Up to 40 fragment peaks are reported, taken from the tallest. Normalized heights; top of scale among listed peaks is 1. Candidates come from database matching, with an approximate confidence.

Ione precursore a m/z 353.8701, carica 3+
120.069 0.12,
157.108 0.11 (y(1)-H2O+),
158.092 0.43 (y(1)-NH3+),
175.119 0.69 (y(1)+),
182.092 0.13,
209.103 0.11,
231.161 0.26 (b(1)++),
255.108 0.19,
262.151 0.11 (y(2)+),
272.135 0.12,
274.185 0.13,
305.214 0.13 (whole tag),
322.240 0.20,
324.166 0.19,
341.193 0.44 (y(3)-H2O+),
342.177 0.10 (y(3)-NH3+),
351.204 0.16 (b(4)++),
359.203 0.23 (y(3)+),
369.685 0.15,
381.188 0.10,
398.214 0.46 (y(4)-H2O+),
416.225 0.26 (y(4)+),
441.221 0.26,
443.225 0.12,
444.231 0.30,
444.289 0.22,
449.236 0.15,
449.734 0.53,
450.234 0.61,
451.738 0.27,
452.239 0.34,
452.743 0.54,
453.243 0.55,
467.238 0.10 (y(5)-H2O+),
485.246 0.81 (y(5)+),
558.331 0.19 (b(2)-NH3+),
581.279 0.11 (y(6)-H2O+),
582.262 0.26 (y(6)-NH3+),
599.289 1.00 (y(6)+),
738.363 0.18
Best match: (+304.21)-RNS(-18.01)GPSR, 70%

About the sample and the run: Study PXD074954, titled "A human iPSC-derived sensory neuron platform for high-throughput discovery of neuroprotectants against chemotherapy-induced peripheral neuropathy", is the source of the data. The sample comes from Homo sapiens. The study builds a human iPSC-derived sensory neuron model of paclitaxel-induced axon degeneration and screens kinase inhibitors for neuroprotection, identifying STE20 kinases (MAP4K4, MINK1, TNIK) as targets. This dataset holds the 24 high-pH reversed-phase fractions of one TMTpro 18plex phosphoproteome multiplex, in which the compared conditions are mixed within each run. Sample conditions: run type: fraction series; extract: Fe-NTA phosphopeptide enrichment; fraction: 9. The protein sample was treated with trypsin for digestion. Tandem mass spectra were obtained on Orbitrap Ascend by means of HCD fragmentation.